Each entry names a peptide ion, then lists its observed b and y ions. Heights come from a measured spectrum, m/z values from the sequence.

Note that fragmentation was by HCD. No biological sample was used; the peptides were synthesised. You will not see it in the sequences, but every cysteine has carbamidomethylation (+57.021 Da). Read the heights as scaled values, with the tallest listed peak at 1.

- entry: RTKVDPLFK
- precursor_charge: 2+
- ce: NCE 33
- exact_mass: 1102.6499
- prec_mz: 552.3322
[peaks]
147.113 [0.27] [y1]
294.181 [0.40] [y2]
300.677 [0.02] [b5(2+)]
349.203 [0.04] [b6(2+)]
405.745 [0.12] [b7(2+)]
407.265 [0.03] [y3]
479.279 [0.05] [b8(2+)]
485.319 [0.05] [b4]
504.318 [0.47] [y4]
600.346 [1.00] [b5]
697.399 [0.03] [b6]
810.483 [0.18] [b7]
957.552 [0.10] [b8]

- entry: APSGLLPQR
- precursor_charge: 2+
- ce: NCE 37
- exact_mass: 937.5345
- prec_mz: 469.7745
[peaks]
169.097 [0.14] [b2]
175.119 [0.13] [y1]
256.129 [0.02] [b3]
303.178 [0.01] [y2]
313.151 [0.03] [b4]
400.230 [0.43] [y3]
426.235 [0.02] [b5]
434.256 [0.08] [y8(2+)]
513.314 [0.24] [y4]
626.398 [0.09] [y5]
683.420 [0.42] [y6]
770.452 [1.00] [y7]
867.505 [0.06] [y8]

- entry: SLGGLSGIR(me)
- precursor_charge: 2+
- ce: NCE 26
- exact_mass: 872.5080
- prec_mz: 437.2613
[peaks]
189.135 [0.02] [y1]
201.123 [0.20] [b2]
258.145 [0.03] [b3]
315.166 [0.03] [b4]
359.240 [0.04] [y3]
393.745 [0.02] [y8(2+)]
428.250 [0.04] [b5]
446.272 [0.17] [y4]
559.356 [0.04] [y5]
616.378 [0.09] [y6]
673.399 [1.00] [y7]

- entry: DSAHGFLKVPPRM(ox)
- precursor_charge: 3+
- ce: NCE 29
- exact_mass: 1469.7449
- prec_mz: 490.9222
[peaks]
166.053 [0.10] [y1]
203.066 [0.04] [b2]
258.634 [0.40] [y4(2+)]
308.168 [0.05] [y5(2+)]
372.215 [0.02] [y6(2+)]
411.162 [0.05] [b4]
419.207 [0.13] [y3]
428.719 [0.07] [b8(2+)]
468.184 [0.03] [b5]
478.253 [0.37] [b9(2+)]
516.260 [1.00] [y4]
526.780 [0.02] [b10(2+)]
530.802 [0.05] [y9(2+)]
599.332 [0.08] [y10(2+)]
615.252 [0.09] [b6]
615.328 [0.11] [y5]
634.850 [0.07] [y11(2+)]
678.366 [0.02] [y12(2+)]
728.336 [0.29] [b7]
743.423 [0.03] [y6]
856.431 [0.13] [b8]
955.500 [0.04] [b9]

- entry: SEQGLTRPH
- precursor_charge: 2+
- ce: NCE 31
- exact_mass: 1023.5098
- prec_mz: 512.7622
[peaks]
156.077 [1.00] [y1]
217.082 [0.38] [b2]
253.130 [0.28] [y2]
345.140 [0.07] [b3]
402.162 [0.10] [b4]
404.725 [0.24] [y7(2+)]
409.231 [0.08] [y3]
469.246 [0.07] [y8(2+)]
510.278 [0.40] [y4]
623.362 [0.14] [y5]
680.384 [0.77] [y6]
772.395 [0.10] [b7]
808.442 [0.37] [y7]

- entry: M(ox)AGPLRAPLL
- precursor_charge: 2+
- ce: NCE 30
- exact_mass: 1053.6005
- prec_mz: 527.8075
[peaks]
132.102 [0.20] [y1]
219.080 [0.65] [b2]
245.186 [0.14] [y2]
276.101 [0.16] [b3]
321.673 [0.07] [b6(2+)]
342.239 [0.19] [y3]
357.192 [0.18] [b7(2+)]
405.718 [0.21] [b8(2+)]
413.276 [0.06] [y4]
418.771 [0.07] [y8(2+)]
462.260 [0.15] [b9(2+)]
569.377 [0.13] [y5]
642.339 [0.06] [b6]
713.376 [0.28] [b7]
779.514 [0.63] [y7]
836.535 [1.00] [y8]
907.572 [0.24] [y9]
923.513 [0.17] [b9]

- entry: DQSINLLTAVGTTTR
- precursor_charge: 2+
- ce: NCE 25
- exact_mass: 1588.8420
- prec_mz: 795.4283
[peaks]
175.119 [0.04] [y1]
244.093 [0.39] [b2]
276.167 [0.04] [y2]
331.125 [0.28] [b3]
377.214 [0.10] [y3]
444.209 [0.09] [b4]
478.262 [0.11] [y4]
535.283 [0.73] [y5]
558.252 [0.11] [b5]
634.352 [0.36] [y6]
671.336 [0.32] [b6]
673.886 [0.01] [y13(2+)]
705.389 [0.41] [y7]
784.420 [0.14] [b7]
806.437 [1.00] [y8]
885.468 [0.05] [b8]
919.521 [0.78] [y9]
956.505 [0.05] [b9]
1032.605 [0.22] [y10]
1055.573 [0.06] [b10]
1112.595 [0.01] [b11]
1146.648 [0.67] [y11]
1259.732 [0.08] [y12]
1346.764 [0.13] [y13]